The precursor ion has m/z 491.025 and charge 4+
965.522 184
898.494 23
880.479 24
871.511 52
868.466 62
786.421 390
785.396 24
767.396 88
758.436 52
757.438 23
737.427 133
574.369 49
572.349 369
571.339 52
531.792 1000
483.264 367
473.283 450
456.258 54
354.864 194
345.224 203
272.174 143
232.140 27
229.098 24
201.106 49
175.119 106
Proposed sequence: FRGPISQIPPMYSALKR, firm
Modifications: none
Chemical formula: C90H145N25O22S
Backbone bonds with an ion: 8 of 16
Taxon: Pseudomonas putida
Order not fixed by the main ion series: F1-I5, S6-Q7, S13-K16
Ion assignments: y1+ = 175.119, y5+ = 574.369, y6+ = 737.427, y7+ = 868.466, y8+ = 965.522, y8++ = 483.264, y9++ = 531.792, y9+++ = 354.864, b5+ = 571.339, b7+ = 786.421, y16-H2O++ = 898.494

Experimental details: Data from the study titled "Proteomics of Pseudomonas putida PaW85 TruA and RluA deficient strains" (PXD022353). The sample material stems from Pseudomonas putida KT2440. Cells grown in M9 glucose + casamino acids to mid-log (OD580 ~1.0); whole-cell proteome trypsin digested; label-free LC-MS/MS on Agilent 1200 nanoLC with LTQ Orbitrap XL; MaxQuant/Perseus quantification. Experimental condition: strain: PaW85 (KT2440 isogenic); material: whole cells; genotype: rluA deletion; medium: M9 glucose + casamino acids; time: mid-log phase. The sample was digested using trypsin. MS/MS acquired on LTQ Orbitrap XL.